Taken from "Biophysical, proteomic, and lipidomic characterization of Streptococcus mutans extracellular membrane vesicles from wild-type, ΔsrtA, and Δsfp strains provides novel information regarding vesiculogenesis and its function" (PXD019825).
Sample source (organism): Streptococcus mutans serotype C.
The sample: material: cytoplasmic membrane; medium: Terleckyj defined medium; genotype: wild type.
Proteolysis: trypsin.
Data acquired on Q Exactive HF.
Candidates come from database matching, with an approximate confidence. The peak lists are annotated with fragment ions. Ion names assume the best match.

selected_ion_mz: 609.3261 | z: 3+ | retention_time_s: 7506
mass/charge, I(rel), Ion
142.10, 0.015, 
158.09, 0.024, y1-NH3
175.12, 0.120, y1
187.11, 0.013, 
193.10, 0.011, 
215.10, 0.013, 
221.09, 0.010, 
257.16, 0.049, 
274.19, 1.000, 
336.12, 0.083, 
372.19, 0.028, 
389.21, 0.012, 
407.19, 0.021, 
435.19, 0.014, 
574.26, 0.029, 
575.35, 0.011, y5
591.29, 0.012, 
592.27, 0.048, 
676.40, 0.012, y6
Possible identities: {"EADIKFDLAFTSVLTR": "60%", "anything else": "40%"}
Precursor neutral mass: 1824.956 Da